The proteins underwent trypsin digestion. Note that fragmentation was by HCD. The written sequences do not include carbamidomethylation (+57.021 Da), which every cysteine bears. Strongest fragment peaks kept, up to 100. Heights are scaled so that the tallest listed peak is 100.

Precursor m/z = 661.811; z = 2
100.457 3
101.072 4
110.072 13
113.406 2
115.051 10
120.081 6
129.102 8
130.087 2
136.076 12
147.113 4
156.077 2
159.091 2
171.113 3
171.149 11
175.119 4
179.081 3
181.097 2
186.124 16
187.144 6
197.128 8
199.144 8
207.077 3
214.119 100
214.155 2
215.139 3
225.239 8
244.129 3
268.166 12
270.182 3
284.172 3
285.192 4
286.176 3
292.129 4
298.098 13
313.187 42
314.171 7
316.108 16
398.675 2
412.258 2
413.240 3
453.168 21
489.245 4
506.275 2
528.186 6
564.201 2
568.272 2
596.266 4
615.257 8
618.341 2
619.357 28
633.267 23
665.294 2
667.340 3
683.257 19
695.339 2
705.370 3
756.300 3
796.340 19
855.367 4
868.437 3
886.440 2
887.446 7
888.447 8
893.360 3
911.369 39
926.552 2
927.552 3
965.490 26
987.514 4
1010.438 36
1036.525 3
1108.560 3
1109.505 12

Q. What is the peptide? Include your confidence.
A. (+43.01)-AVVVDITEHCH (fairly high)

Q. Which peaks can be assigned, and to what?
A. b2 = 214.119, b3 = 313.187, y7 = 911.369, y8 = 1010.438, y3 = 453.168, y5 = 683.257, y6 = 796.340, y2 = 316.108, a2 = 186.124, imm. H = 110.072, y2-H2O = 298.098, y9 = 1109.505, internal VV-CO = 171.149, b1 = 115.051, internal VV = 199.144, internal IT-H2O = 197.128, internal VVD = 314.171, internal TEHC = 528.186, internal IT-CO = 187.144, a3 = 285.192, y7-H2O = 893.360, internal IT = 215.139, internal VVVD = 413.240, b4 = 412.258, y1 = 156.077, y6++ = 398.675, y4-H2O = 564.201

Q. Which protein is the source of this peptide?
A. High affinity copper uptake protein 1 (Slc31a1, Q8K211), residues 186 to 196.

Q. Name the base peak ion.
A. m/z 214.119 = b2; the first 2 residues (AV), charge 1+.

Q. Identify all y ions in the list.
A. y1, y2, y3, y5, y6, y7, y8 and y9.

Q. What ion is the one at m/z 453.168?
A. The peak at m/z 453.168 is assigned to y3, which represents the last 3 residues (HCH), charge 1+.